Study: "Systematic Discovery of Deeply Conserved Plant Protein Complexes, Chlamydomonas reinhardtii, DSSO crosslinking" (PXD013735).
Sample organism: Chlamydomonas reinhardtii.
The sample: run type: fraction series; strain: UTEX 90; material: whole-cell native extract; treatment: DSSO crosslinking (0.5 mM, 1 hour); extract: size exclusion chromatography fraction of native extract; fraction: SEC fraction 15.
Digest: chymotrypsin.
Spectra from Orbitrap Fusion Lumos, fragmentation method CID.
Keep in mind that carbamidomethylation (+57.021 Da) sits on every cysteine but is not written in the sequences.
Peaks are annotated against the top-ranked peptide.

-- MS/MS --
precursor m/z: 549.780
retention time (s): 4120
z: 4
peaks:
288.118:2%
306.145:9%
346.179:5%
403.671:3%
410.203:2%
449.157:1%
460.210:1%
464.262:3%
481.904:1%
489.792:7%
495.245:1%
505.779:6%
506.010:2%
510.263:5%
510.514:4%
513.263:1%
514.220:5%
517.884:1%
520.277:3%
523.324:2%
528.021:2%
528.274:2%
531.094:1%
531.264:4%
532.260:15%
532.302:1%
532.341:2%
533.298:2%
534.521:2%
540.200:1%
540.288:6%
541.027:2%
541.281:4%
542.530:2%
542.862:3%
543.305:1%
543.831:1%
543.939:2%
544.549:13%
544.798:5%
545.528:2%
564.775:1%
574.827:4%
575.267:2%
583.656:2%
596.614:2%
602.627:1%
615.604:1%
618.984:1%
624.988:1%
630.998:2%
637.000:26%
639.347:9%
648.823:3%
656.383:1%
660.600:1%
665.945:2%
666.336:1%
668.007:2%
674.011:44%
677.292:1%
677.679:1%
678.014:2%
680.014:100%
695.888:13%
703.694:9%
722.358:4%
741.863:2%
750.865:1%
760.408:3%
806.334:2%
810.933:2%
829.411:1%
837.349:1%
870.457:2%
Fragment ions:
b3: 288.118
b7(2+): 403.671
b8(2+): 460.210
y12(3+): 464.262
y17(4+): 510.263
y17(4+) iso1: 510.514
y18(4+): 528.021
y18(4+) iso1: 528.274
p-NH3(4+): 545.528
y10(2+): 574.827
y15(3+): 583.656
y16(3+): 637.000
y11(2+): 639.347
b6: 677.292
b18(3+): 677.679
b18(3+) iso1: 678.014
y17(3+): 680.014
y12(2+): 695.888
y18(3+): 703.694
y13(2+): 760.408
b7: 806.334
y14(2+): 810.933
Putative peptide: SAECKTELENVIAKRVSDF, secure
Mods: only the fixed ones; Molecular formula: C93H154N26O33S; Monoisotopic mass: 2195.0892 Da; Intensity explained: 51%